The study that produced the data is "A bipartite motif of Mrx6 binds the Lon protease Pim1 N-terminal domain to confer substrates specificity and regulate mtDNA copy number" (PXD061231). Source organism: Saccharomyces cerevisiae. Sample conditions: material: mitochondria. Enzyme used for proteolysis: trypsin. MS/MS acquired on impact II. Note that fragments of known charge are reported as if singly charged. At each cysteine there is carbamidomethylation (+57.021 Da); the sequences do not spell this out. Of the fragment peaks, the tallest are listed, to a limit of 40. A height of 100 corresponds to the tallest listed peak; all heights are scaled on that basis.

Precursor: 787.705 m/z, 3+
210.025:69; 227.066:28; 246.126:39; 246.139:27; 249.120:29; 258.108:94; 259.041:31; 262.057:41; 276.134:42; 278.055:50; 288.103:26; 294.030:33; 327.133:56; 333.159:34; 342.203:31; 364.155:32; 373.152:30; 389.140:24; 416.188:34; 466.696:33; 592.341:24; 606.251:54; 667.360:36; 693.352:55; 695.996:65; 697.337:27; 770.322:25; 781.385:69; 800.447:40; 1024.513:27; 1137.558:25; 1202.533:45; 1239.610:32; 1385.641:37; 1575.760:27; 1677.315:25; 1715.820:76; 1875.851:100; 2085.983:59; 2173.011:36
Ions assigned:
ion	m/z
y11^2+	693.352
y14 +SQD	1715.820
y15 +C	1875.851
y17 +PL	2085.983
y17^3+	695.996
y18 +S	2173.011
b3-H2O	258.108
Sequence: STSPLCSQDERNLVSYFMAR
Confidence in the match: 0.90
Modifications: only the fixed ones | Theoretical neutral mass: 2360.0889 Da | Bonds covered: 5 of 19 | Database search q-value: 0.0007 | Measured neutral mass: 2360.093 Da